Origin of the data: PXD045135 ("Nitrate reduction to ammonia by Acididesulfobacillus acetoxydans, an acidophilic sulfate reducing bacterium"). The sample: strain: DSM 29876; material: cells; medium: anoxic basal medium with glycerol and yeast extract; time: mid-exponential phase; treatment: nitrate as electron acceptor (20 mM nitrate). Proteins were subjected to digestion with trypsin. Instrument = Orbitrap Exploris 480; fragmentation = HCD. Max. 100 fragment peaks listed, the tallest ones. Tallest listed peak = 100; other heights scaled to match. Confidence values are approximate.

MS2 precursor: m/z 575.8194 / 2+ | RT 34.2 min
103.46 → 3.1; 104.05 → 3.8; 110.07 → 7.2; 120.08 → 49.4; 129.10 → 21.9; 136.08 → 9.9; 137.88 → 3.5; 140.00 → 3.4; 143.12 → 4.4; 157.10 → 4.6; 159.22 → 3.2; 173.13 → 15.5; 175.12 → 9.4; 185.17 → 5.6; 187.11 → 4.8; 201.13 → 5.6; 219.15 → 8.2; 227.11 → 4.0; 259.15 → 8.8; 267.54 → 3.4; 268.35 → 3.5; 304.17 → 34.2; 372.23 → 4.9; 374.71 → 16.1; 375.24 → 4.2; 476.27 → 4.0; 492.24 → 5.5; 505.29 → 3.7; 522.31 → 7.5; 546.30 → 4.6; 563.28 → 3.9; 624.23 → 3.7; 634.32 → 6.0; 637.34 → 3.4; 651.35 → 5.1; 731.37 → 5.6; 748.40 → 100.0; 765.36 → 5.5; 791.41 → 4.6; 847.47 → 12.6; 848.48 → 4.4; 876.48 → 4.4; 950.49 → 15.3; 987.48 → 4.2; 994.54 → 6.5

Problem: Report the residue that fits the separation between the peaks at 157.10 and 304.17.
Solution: The distance between the peaks is 147.07, which fits the residue mass of phenylalanine (F), 147.07.

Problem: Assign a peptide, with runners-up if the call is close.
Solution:
#1 GVFVPELFSR	99%

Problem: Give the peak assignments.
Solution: 748.40 is y6, 120.08 is imm F, 304.17 is b3, 129.10 is a2, 374.71 is y6 2+, 847.47 is y7, 175.12 is y1, 522.31 is y4, 994.54 is y8, 634.32 is y5-NH3, 731.37 is y6-NH3, 651.35 is y5, 157.10 is b2

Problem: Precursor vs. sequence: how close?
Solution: m/z (calc) = 575.8164; error = +5.2 ppm.

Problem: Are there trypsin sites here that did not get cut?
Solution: No, none.

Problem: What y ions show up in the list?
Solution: y1, y4, y5, y6, y7 and y8.